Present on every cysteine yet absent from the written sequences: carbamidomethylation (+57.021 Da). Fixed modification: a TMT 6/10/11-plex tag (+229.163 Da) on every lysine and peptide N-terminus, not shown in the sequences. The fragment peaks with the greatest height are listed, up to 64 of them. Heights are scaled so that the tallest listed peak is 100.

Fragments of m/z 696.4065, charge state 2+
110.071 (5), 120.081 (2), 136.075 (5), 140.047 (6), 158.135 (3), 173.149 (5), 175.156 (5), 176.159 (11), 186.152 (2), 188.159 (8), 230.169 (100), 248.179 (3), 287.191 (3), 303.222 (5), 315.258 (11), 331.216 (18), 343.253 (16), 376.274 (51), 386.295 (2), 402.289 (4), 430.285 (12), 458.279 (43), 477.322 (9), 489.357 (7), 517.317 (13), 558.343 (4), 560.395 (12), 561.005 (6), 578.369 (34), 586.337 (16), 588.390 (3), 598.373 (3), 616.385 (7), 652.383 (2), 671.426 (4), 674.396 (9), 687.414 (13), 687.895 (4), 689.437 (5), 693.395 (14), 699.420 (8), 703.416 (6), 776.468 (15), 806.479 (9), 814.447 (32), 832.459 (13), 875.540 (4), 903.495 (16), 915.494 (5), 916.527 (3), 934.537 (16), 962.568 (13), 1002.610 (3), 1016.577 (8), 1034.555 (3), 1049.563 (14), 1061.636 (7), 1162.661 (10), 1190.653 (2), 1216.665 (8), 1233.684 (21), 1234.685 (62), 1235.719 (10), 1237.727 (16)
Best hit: LDQLDTTK, probability 0.90
Modifications: only the fixed ones; Bonds covered: 7 of 7; Protein: Nuclear pore protein (NEMVEDRAFT_v1g242660, A7S3U8); Location: 75-82; Organism: Nematostella vectensis; Stretches of unproven order: none
Labelled peaks: intact tag (230.169), a1 (315.258), b1 (343.253), y1 (376.274), a2 (430.285), b2 (458.279), y2 (477.322), a3 (558.343), y3 (578.369), b3 (586.337), a4 (671.426), parent-NH3 2+ (687.895), y4 (693.395), b4 (699.420), y5 (806.479), b5 (814.447), b6 (915.494), y6-H2O (916.527), y6 (934.537), y7 (1049.563)

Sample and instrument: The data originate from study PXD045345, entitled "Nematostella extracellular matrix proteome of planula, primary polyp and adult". The biological source of the sample is Nematostella vectensis. Experimental condition: material: decellularized mesoglea (extracellular matrix). Proteins were cut into peptides with trypsin. Acquired on Q Exactive.